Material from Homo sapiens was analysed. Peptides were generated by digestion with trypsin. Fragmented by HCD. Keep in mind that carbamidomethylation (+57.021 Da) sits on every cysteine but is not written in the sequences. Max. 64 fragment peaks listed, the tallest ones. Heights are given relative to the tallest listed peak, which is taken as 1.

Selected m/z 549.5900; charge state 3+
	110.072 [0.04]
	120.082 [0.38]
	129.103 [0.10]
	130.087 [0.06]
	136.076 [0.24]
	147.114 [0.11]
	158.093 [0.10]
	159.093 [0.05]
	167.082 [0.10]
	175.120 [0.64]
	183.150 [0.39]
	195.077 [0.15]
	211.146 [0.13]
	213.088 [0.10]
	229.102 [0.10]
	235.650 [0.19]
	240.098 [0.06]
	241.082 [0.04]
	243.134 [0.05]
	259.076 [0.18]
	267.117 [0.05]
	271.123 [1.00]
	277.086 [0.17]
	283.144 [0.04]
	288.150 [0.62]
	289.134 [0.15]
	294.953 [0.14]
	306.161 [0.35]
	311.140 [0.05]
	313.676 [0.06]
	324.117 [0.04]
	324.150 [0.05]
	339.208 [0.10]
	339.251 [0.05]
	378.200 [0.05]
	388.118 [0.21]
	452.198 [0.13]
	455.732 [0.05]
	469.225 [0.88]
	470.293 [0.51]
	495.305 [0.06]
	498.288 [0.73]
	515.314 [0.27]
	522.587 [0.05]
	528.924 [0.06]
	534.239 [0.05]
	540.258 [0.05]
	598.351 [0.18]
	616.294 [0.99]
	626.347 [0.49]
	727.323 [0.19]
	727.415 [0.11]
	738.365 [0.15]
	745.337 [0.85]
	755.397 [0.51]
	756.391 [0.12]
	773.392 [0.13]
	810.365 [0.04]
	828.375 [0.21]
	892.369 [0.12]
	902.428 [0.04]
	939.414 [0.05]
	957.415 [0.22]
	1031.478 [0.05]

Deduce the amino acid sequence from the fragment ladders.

Precursor record: m/z 549.5900 | charge 3+ | neutral mass 1645.748 Da.

Starting from water plus a proton (19.018), the y series reads from the C-terminus:
y1 175.120: +156.102 = R
y2 306.161: +131.041 = M
y3 469.225: +163.064 = Y
y4 616.294: +147.069 = F
y5 745.337: +129.043 = E
y6 892.369: +147.032 = M(+15.99)
From the last y ion up to MH+: 754.39 = a stretch of undetermined residues

b-ion ladder, read starting at the N-terminus, from a single proton (1.007):
b2 288.150: +287.143 = possibly M + R, or T + W
b4 498.288: +210.138 = possibly L/I + P
b5 626.347: +128.059 = Q
b6 755.397: +129.050 = E
b7 902.428: +147.031 = M(+15.99)
b8 1031.478: +129.050 = E

The steps fix [287.143][210.138]QEM[Oxidation]EFYMR, where a mass stands for residues that they leave open.

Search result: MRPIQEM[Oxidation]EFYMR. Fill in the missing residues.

The gap of 287.143 is MR, calculated 287.142.
The gap of 210.138 is PI, calculated 210.137.
The whole peptide comes to 1645.741 Da, against 1645.748 measured.

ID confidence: 99%
Identified fragments: y1 (175.120) | y2 (306.161) | y3 (469.225) | y4 (616.294) | y5 (745.337) | y6 (892.369) | b2 (288.150) | b4 (498.288) | b5 (626.347) | b5^2+ (313.676) | b6 (755.397) | b6^2+ (378.200) | b7 (902.428) | b8 (1031.478) | y1-NH3 (158.093) | y2-NH3 (289.134) | y3-NH3 (452.198) | y5-H2O (727.323) | y6-CH4SO (828.375) | y7-CH4SO (957.415) | b2-NH3 (271.123) | b6-NH3 (738.365) | a4 (470.293) | a5 (598.351) | int(PI-CO) (183.150) | int(PI) (211.146) | int(EM[Oxidation]-H2O) (259.076) | int(EM[Oxidation]) (277.086) | int(FY-CO) (283.144) | int(FY) (311.140) | int(RPIQ) (495.305) | imm(F) (120.082) | imm(Y) (136.076)